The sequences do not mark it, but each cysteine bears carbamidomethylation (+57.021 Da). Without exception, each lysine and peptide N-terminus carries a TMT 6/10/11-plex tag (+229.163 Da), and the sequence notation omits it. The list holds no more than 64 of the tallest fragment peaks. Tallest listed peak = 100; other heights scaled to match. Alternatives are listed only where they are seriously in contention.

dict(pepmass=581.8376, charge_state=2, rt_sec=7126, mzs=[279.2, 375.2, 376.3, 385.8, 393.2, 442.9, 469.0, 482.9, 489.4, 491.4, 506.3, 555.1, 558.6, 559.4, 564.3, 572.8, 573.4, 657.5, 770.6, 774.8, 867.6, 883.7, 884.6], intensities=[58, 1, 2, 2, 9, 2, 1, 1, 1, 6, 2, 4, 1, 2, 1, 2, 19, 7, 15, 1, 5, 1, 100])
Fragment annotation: {"y2": 279.2, "y3": 393.2, "y4": 506.3, "b5": 657.5, "b6": 770.6, "b7": 884.6, "b7-NH3": 867.6}
Match: VAASVLNPY
Assignment confidence: 99%
Modified residues: only the fixed ones | Elemental formula: C51[13C]4H88N11[15N]O15 | Monoisotopic mass: 1161.6597 Da | Matched intensity: 80% | Bonds covered: 3 of 8 | Protein match: ATP synthase peripheral stalk subunit OSCP, mitochondrial (ATP5PO, P48047) | Location: 74-82 | Protein's organism: Homo sapiens | Specificity: one end was not made by the enzyme | Stretches of unproven order: V1-V5, P8-Y9

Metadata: The specimen is from Homo sapiens. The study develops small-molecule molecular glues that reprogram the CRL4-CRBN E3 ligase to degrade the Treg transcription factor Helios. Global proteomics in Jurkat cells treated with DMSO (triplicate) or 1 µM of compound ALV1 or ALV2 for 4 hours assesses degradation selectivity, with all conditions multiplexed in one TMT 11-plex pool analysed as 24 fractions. Sample conditions: run type: fraction series; strain: Jurkat; material: cells; health: T-cell acute lymphoblastic leukemia cell line; time: 4 hours; tmt channels: vehicle (DMSO) x3, ALV1 1 µM, ALV2 1 µM; fraction: 11. Protease: trypsin. Fragmentation was carried out by CID, with Orbitrap Fusion Lumos as the instrument. Expect fragment mass errors of up to 0.5 m/z.